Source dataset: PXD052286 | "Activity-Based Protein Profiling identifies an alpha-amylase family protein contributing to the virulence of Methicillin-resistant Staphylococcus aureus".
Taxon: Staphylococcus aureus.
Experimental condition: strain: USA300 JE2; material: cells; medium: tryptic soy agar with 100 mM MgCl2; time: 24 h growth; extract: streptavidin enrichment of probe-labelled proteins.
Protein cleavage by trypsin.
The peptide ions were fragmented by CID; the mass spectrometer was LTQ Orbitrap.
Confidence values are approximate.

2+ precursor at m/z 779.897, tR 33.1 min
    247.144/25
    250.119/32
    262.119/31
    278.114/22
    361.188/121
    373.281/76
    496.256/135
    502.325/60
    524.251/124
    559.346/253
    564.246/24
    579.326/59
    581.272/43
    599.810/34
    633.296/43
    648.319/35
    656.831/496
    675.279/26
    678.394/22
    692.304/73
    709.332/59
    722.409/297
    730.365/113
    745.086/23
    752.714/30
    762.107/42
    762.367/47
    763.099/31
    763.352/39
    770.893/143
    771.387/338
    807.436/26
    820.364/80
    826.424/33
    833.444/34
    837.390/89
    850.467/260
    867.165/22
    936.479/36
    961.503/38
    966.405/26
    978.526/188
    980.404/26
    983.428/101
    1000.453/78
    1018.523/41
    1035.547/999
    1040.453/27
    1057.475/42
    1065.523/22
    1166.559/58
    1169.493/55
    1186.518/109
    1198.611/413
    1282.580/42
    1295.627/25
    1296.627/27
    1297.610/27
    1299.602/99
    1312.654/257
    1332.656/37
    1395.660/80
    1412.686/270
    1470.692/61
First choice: VFNYGQQYGELIK
Assignment confidence: 99%
Mods: none
Molecular formula: C73H107N17O21
Calculated monoisotopic mass: 1557.7827 Da
Backbone bonds with an ion: 12 of 12
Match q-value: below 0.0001
Organism: Staphylococcus aureus
Identified fragments:
247.14 → b2
250.12 → int. NY-CO
262.12 → int. FN
278.11 → int. NY
361.19 → b3
373.28 → y3
496.26 → a4
502.33 → y4
524.25 → b4
559.35 → y5
564.25 → b5-NH3
581.27 → b5
599.81 → y10++
648.32 → y11-NH3++
656.83 → y11++
692.30 → b6-NH3
709.33 → b6
722.41 → y6
730.37 → y12++
770.89 → p-H2O++
771.39 → p-NH3++
820.36 → b7-NH3
833.44 → y7-NH3
837.39 → b7
850.47 → y7
961.50 → y8-NH3
978.53 → y8
983.43 → b8-NH3
1000.45 → b8
1018.52 → y9-NH3
1035.55 → y9
1040.45 → b9-NH3
1057.48 → b9
1169.49 → b10-NH3
1186.52 → b10
1198.61 → y10
1282.58 → b11-NH3
1295.63 → y11-NH3
1296.63 → y11-NH3 13C
1299.60 → b11
1312.65 → y11
1395.66 → b12-NH3
1412.69 → b12